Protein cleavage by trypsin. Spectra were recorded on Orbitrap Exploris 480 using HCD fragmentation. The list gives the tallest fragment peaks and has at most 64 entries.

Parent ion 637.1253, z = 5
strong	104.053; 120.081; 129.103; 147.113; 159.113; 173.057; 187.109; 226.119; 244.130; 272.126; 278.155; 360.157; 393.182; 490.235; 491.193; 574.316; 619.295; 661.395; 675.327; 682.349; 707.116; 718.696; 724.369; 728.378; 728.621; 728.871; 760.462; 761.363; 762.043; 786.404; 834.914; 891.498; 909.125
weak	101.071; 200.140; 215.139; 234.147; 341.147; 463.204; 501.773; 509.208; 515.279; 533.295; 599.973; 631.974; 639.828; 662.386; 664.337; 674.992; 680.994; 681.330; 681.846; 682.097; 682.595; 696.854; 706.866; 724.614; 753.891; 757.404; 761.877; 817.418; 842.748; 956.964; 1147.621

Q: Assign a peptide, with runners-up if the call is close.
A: DGVSVAKEIELEDKFENMGAQMVKEVASK (high, 99%)

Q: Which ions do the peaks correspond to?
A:
m/z 129.103: y1-H2O
m/z 834.914: y15++
m/z 244.130: a3
m/z 272.126: b3
m/z 120.081: F immonium
m/z 574.316: y11++
m/z 173.057: b2
m/z 760.462: y7
m/z 718.696: y19+++
m/z 786.404: b8
m/z 891.498: y8
m/z 661.395: y6
m/z 147.113: y1
m/z 104.053: M immonium
m/z 696.854: y13++
m/z 681.330: y18+++ isotope
m/z 234.147: y2
m/z 341.147: b4-H2O
m/z 757.404: b14++
m/z 515.279: y5-H2O
m/z 101.071: Q immonium
m/z 533.295: y5
m/z 639.828: y12++
m/z 1147.621: y11
m/z 680.994: y18+++
m/z 501.773: y9-NH3++

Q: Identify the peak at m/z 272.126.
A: Assignment for m/z 272.126: b3, i.e. the first 3 residues (DGV), charge 1+.

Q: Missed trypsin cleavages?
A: 3 left uncut: after K7, K14 and K24.

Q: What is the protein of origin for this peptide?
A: Chaperonin GroEL (groEL, Q72AL6, Nitratidesulfovibrio vulgaris), residues 52 to 80.

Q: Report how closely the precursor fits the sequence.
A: The theoretical value, m/z 637.1209, yields a relative error of +6.9 ppm.